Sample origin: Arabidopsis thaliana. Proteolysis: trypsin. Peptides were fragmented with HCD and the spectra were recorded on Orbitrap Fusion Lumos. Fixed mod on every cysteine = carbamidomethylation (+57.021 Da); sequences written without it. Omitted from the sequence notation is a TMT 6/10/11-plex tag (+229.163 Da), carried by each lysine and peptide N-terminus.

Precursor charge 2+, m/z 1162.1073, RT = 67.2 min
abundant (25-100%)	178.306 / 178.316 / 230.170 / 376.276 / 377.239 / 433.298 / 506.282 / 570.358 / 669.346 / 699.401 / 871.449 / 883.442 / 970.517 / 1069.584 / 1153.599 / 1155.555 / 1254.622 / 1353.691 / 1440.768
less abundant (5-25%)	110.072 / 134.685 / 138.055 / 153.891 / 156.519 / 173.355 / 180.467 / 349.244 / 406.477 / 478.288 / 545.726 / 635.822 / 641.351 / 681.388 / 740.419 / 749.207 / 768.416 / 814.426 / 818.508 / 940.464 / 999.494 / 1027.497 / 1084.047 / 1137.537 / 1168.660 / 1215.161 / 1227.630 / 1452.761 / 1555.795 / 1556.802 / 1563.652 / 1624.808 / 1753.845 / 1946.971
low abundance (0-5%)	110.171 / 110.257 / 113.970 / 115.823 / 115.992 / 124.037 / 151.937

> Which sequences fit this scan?
FEYVN(deam)GSQVVVGDEHGK, 99%

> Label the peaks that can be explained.
376.276 -> y1, 433.298 -> y2, 570.358 -> y3, 699.401 -> y4, 814.426 -> y5, 871.449 -> y6, 970.517 -> y7, 1069.584 -> y8, 1168.660 -> y9, 1440.768 -> y12, 1555.795 -> y13, 1946.971 -> y16, 377.239 -> b1, 506.282 -> b2, 669.346 -> b3, 768.416 -> b4, 883.442 -> b5, 940.464 -> b6, 1027.497 -> b7, 1155.555 -> b8, 1254.622 -> b9, 1353.691 -> b10, 1452.761 -> b11, 1624.808 -> b13, 1753.845 -> b14, 681.388 -> y4-H2O, 1137.537 -> b8-H2O, 349.244 -> a1, 478.288 -> a2, 641.351 -> a3, 740.419 -> a4, 999.494 -> a7, 1153.599 -> precursor-NH3++, 110.072 -> H immonium, 230.170 -> intact tag, 1556.802 -> y13 isotope

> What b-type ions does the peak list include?
b1, b2, b3, b4, b5, b6, b7, b8, b9, b10, b11, b13 and b14.

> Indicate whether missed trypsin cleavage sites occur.
No, none.

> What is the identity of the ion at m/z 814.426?
mz=814.426; ion=y5; description=the last 5 residues (DEHGK), charge 1+

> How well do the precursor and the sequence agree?
The calculated m/z comes out at 1162.1022, for an error of +4.4 ppm.